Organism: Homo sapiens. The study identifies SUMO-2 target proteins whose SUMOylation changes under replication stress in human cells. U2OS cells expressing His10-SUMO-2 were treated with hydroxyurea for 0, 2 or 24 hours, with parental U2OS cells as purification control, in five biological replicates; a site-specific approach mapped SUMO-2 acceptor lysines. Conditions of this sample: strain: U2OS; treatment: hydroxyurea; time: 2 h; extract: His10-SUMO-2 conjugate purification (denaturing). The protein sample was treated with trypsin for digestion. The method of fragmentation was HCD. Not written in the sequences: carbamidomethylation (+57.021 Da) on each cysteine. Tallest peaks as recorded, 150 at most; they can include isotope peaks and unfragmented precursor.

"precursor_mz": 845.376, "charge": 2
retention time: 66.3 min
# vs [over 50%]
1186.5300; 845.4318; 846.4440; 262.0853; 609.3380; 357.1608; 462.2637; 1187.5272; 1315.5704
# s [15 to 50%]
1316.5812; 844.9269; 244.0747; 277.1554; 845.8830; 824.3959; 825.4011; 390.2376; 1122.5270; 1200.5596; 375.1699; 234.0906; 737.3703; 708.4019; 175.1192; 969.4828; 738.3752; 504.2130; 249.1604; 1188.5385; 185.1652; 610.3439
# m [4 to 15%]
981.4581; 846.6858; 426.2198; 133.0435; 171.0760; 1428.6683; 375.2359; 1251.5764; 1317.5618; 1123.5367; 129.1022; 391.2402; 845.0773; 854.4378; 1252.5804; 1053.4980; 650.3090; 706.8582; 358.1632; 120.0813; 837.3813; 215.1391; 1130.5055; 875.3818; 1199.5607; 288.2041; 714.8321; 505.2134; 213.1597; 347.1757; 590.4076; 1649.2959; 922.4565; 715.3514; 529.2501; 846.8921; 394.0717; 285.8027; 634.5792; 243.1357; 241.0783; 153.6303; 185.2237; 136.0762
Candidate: CTIEGCNM(+15.99)VFSSLR, probability 0.99
Monoisotopic mass: 1688.7320 Da
Share of listed intensity explained: 50%
Cleavages seen: 10 of 13
Precursor neutral mass: 1688.737 Da
Peak labels:
imm F	120.0813
a1	133.0435
y1	175.1192
int. TI	215.1391
a2	234.0906
int. IE	243.1357
b2-H2O	244.0747
b2	262.0853
y2	288.2041
a3	347.1757
b3-H2O	357.1608
b3-H2O isotope	358.1632
b3	375.1699
y3	375.2359
y4	462.2637
b4	504.2130
b4 isotope	505.2134
y5	609.3380
y5 isotope	610.3439
y6	708.4019
y12++	714.8321
y8	969.4828
y10	1186.5300
y10 isotope	1187.5272
y10 2nd isotope	1188.5385
y11-CH4SO	1251.5764
y11-CH4SO isotope	1252.5804
y11	1315.5704
y11 isotope	1316.5812
y12	1428.6683